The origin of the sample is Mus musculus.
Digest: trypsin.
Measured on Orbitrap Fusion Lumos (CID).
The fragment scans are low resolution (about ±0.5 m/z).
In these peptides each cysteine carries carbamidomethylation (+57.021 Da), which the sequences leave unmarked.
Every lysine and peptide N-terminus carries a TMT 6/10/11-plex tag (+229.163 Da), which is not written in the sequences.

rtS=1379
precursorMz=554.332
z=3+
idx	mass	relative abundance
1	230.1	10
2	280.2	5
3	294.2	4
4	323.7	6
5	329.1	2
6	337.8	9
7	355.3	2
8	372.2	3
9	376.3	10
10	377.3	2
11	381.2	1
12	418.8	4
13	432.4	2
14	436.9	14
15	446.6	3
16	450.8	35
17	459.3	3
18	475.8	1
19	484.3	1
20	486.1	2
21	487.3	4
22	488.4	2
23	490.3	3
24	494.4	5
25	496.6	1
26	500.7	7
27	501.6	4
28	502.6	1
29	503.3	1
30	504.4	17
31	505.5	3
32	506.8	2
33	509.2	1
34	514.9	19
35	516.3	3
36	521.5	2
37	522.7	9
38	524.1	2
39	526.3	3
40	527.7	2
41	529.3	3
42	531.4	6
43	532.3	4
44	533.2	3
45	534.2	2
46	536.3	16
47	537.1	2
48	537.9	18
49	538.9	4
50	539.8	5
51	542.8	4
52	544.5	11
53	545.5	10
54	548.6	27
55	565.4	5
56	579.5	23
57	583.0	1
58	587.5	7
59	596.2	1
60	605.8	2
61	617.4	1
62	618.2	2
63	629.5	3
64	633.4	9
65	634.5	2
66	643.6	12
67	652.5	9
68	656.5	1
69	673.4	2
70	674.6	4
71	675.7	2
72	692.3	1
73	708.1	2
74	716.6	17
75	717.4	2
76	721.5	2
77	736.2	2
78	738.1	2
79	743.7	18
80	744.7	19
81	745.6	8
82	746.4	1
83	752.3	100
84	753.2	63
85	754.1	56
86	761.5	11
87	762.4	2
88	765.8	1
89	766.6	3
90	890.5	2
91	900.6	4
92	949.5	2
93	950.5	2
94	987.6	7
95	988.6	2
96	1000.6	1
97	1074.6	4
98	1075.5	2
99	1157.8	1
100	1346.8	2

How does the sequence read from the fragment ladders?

The precursor is at m/z 554.332, its charge is 3+, and its neutral mass is 1659.974 Da.

y ladder (C-terminus first), start = water + proton (19.018):
y1 376.3: +357.3 = K(+229.16)
y2 504.4: +128.1 = Q
y3 633.4: +129.0 = E
y4 761.5: +128.1 = Q
y6 987.6: +226.1 = a gap that fits E + P, or L/I + L/I (order open)
y7 1074.6: +87.0 = S
What remains between the final y ion and the whole peptide (MH+)? 586.4 = K(+229.16) with the terminal +229.16

The b-ion series, read from the N-terminus, with a start of 1.007 (one proton):
b1 587.5: +586.5 = K(+229.16) with the terminal +229.16
b2 674.6: +87.1 = S
b4 900.6: +226.0 = a gap that fits E + P, or L/I + L/I (order open)

Reading, N- to C-terminus: KS<226.0>QEQK (unresolved stretches are given as masses).

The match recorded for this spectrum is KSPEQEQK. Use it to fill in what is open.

PE accounts for the 226.0 gap (calc. 226.095).
Peptide mass: 1659.976 Da (calculated).

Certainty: almost certain, 99%
Peak assignments: 450.8 is b4++ | 548.6 is precursor-H2O+++ | 579.5 is b6++ | 514.9 is b5++ | 537.9 is y7++ | 504.4 is y2 | 436.9 is y5-H2O++ | 643.6 is b7++ | 761.5 is y4 | 376.3 is y1 | 633.4 is y3 | 337.8 is b2++ | 987.6 is y6 | 587.5 is b1 | 494.4 is y6++ | 1074.6 is y7 | 674.6 is b2 | 487.3 is y2-NH3 | 900.6 is b4 | 505.5 is y2 M+1 | 675.7 is b2 M+1 | 634.5 is y3 M+1 | 762.4 is y4 M+1 | 988.6 is y6 M+1 | 1075.5 is y7 M+1 | 377.3 is y1 M+1